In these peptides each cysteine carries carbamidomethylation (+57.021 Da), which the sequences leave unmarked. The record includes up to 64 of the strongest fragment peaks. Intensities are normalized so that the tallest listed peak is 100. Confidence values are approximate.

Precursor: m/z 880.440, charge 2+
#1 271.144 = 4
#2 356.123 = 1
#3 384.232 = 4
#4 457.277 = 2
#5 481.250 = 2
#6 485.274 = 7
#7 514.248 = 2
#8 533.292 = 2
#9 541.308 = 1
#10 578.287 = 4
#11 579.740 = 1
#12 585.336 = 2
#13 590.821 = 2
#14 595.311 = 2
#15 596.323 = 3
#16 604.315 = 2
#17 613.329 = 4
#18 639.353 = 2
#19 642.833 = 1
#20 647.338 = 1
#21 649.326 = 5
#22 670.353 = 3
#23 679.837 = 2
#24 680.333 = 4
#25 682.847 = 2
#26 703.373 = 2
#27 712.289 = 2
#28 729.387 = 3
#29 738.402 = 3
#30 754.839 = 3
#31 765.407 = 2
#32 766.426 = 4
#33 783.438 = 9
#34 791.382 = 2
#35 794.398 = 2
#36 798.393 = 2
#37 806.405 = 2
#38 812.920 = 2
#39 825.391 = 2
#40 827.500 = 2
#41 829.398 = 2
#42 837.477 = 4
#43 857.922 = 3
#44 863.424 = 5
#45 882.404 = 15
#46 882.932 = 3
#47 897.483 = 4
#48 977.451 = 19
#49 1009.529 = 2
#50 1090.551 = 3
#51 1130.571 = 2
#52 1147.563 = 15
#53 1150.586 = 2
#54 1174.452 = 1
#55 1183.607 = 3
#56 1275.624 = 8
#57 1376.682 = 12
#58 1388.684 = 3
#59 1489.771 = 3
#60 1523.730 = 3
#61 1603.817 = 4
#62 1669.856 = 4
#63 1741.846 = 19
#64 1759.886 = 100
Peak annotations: 271.144 (b3), 457.277 (a5), 485.274 (b5), 533.292 (y5), 585.336 (a6), 595.311 (b6-H2O), 613.329 (b6), 670.353 (b7), 679.837 (y13-H2O^2), 680.333 (y13-NH3^2), 783.438 (b8), 863.424 (y8), 897.483 (b9), 977.451 (y9), 1090.551 (y10), 1147.563 (y11), 1275.624 (y12), 1376.682 (y13), 1489.771 (y14), 1603.817 (y15), 1759.886 (precursor)
Possible peptides:
* GVNITQGLNTNDSADLK: firm, 99%
Modifications: none | Chemical formula: C72H122N22O29 | Theoretical neutral mass: 1758.8748 Da | Explained intensity: 62% | Cleavages seen: 9 of 16 | Termini: one end was not made by the enzyme | Order taken from the database: G1-V2, T10-D12, S13-K17

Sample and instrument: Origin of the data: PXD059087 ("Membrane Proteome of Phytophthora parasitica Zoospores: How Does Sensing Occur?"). The sample was obtained from Phytophthora nicotianae. Sample conditions: material: zoospore flagella membrane fraction; time: zoospore stage; medium: V8 liquid medium, then 2% water agar for 7 days, zoospores released in water; extract: membrane-enriched (Mem-PER), SDS-PAGE gel band in-gel tryptic digest. Protein digestion was performed with trypsin. The mass spectrometer was timsTOF Pro.